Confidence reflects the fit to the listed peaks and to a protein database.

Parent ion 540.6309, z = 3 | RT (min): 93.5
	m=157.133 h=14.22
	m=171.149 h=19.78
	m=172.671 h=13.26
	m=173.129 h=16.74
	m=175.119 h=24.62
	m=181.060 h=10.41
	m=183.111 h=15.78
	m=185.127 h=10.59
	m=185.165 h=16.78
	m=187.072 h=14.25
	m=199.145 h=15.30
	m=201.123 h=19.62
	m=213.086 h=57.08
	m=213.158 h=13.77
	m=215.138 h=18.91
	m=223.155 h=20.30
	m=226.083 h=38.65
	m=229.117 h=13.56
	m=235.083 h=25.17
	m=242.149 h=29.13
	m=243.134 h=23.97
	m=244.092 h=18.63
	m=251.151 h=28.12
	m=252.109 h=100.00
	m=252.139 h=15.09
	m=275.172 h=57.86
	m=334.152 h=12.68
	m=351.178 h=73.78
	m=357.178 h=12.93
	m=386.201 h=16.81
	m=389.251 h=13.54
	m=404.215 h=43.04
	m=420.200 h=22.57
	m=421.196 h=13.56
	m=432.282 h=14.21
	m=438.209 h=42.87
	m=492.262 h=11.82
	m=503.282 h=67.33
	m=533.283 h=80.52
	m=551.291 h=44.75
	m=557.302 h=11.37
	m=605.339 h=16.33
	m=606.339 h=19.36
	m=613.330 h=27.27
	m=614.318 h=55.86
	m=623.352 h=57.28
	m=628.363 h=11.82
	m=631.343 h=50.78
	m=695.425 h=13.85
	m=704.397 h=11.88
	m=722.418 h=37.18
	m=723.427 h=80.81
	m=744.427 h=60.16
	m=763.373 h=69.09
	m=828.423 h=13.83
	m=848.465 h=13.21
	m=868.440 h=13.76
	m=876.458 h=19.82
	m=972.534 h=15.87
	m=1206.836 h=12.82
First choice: NHVSLPDILQVEGAK
Match probability: 0.99
Not ruled out: n/a
Explained intensity: 60%
Backbone bonds with an ion: 11 of 14
Protein match: Carbon monoxide dehydrogenase accessory protein (coxI, Q1LRI1)
Position in protein: 308-322
Protein's organism: Cupriavidus metallidurans
Measured neutral mass: 1618.871 Da
Stretches of unproven order: N1-H2, G13-K15
Explained peaks: {"internal-EG": 187.07, "y2-NH3": 201.12, "internal-PD": 213.09, "internal-DI": 229.12, "b2-NH3": 235.08, "internal-LQ": 242.15, "b2": 252.11, "y3": 275.17, "b3-NH3": 334.15, "b3": 351.18, "internal-QVE": 357.18, "y4-H2O": 386.20, "y4": 404.22, "b4-H2O": 420.20, "b4": 438.21, "y5": 503.28, "b5-H2O": 533.28, "b5": 551.29, "y6-H2O": 613.33, "y6-NH3": 614.32, "y6": 631.34, "y7": 744.43, "b7": 763.37, "a8": 848.47, "b8": 876.46, "y9": 972.53}

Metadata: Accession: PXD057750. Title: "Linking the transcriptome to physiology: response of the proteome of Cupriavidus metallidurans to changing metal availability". This sample is of Cupriavidus metallidurans CH34 origin. Cupriavidus metallidurans CH34 and its plasmid-free derivative AE104 were challenged with a toxic metal mix or starved of metals with EDTA and compared with untreated controls. Label-free bottom-up proteomics measured the proteome changes after 3 hours (1.5 cell duplications), in soluble and membrane fractions. Recorded for this sample: medium: Tris-buffered mineral salt medium with sodium gluconate. The proteins underwent trypsin digestion. Run on Orbitrap Exploris 480, fragmented with HCD.